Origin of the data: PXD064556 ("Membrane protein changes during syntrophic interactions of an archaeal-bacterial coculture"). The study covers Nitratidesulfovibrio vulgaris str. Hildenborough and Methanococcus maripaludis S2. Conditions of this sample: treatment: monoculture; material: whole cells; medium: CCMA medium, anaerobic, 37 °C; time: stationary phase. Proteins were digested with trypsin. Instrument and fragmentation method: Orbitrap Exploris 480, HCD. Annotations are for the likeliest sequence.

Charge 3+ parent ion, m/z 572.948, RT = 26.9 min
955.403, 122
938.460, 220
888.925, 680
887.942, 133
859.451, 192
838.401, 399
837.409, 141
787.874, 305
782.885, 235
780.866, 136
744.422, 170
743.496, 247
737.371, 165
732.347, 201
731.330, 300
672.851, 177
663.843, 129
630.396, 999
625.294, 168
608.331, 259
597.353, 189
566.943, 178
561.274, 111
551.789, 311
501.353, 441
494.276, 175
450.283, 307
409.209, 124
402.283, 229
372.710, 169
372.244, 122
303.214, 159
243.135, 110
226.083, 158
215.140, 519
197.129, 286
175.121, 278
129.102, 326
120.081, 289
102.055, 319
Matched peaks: a1 102.055, imm F 120.081, y1 175.121, b2-H2O 226.083, y2 303.214, y5^2 372.710, y3 450.283, y7^2 494.276, y8^2 551.789, precursor-H2O^3 566.943, y4 597.353, y9^2 608.331, y10-H2O^2 663.843, y10^2 672.851, y11^2 737.371, y5 744.422, y6 859.451, b8-H2O 955.403
Rank 1: ENEEIDKDFFFKR (0.99)
Mods: none
Monoisotopic mass: 1715.8155 Da
Explained intensity: 37%
Protein match: Methyltransferase related protein (MMP1307, Q6LXP2)
Species: Methanococcus maripaludis
Measured neutral mass: 1715.822 Da